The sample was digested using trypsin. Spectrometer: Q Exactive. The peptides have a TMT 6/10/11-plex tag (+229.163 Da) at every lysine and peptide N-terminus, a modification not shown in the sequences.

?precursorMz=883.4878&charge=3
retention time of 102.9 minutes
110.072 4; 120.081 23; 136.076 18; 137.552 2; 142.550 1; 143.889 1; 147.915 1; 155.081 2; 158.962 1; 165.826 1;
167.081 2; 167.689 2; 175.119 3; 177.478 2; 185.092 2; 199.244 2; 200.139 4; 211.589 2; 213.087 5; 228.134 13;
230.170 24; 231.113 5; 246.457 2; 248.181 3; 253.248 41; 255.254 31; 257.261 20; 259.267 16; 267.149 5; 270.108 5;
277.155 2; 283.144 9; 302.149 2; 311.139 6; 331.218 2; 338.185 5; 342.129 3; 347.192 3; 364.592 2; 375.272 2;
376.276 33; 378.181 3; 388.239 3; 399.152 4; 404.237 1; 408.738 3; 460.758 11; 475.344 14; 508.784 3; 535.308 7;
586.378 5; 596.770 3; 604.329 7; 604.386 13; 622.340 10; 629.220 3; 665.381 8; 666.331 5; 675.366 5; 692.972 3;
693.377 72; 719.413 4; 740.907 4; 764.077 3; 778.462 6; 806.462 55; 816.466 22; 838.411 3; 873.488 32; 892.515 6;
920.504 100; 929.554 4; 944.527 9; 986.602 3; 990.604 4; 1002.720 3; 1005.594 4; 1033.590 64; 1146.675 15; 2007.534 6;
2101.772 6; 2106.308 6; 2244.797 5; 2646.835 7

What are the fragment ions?
376.276  y(1)+ +K
475.344  y(2)+ +V
604.386  y(3)+ +E
719.413  y(4)+ +D
816.466  y(5)+ +P
408.738  y(5)++
873.488  y(6)+ +G
944.527  y(7)+ +A
331.218  b(1)+ +T
388.239  b(2)+ +G
535.308  b(3)+ +F
622.340  b(4)+ +S
693.377  b(5)+ +A
806.462  b(6)+ +I
920.504  b(7)+ +N
1033.590  b(8)+ +L
1146.675  b(9)+ +I
586.378  y(3)-H2O+
604.329  b(4)-H2O+
675.366  b(5)-H2O+
665.381  a(5)+
778.462  a(6)+
892.515  a(7)+
1005.594  a(8)+
155.081  internal GP
185.092  internal PD-CO
200.139  internal IN-CO
213.087  internal PD
228.134  internal IN
270.108  internal GPD
277.155  internal IY
283.144  internal YF-CO
311.139  internal YF
342.129  internal PDE
399.152  internal GPDE
120.081  immonium F
136.076  immonium Y
230.170  whole tag

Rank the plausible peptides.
{"TGFSAINLIYFFTAGPDEVK": "99%"}

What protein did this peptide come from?
Obg-like ATPase 1 (KIW84_014590, A0A9D5BN33, Pisum sativum), residues 297 to 316.

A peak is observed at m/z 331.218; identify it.
The ion observed at m/z 331.218 is b(1)+. It represents the first residue (T), charge 1+.

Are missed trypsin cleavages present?
Missed sites: 0.

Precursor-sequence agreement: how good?
m/z (calc) = 883.4841; error = +4.2 ppm.